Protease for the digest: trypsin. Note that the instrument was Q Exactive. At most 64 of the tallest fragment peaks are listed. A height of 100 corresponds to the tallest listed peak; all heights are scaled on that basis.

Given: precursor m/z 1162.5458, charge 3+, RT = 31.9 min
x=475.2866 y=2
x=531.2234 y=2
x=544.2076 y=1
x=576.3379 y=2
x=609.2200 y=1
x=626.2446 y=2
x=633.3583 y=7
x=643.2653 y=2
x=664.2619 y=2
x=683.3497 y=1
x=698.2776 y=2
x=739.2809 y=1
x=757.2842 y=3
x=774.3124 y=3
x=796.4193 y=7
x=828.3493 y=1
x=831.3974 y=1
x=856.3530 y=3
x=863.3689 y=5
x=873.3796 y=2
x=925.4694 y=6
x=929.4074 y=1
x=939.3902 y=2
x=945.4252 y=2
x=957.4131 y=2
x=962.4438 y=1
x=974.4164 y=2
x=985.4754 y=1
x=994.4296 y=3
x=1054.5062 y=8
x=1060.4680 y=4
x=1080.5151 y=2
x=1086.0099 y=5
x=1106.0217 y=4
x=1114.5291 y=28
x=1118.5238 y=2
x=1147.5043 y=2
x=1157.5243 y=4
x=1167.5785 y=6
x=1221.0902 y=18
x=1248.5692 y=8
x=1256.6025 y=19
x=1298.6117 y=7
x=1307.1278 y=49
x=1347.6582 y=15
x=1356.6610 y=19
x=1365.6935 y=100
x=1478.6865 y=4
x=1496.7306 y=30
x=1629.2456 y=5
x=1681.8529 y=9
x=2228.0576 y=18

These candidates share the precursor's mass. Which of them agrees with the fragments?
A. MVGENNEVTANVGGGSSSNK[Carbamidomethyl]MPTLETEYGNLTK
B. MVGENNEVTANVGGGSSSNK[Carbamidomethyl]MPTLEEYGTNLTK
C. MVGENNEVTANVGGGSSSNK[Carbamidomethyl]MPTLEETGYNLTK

Answer: B (MVGENNEVTANVGGGSSSNK[Carbamidomethyl]MPTLEEYGTNLTK). The b and y ions that match come to 20 for A, 23 for B and 21 for C.

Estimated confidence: 90%
Marked peaks: y4 (475.29); b5 (531.22); y5 (576.34); y6 (633.36); y12^2+ (683.35); b7-NH3 (757.28); b7 (774.31); y7 (796.42); b8-NH3 (856.35); b8 (873.38); y8 (925.47); b9 (974.42); y17^2+ (985.48); y9 (1054.51); y20^2+ (1086.01); y21-NH3^2+ (1106.02); y21^2+ (1114.53); y10 (1167.58); y23^2+ (1221.09); y24^2+ (1256.60); y25-NH3^2+ (1298.61); y25^2+ (1307.13); y26^2+ (1356.66); y12 (1365.69); y13 (1496.73); y14 (1681.85); y21 (2228.06)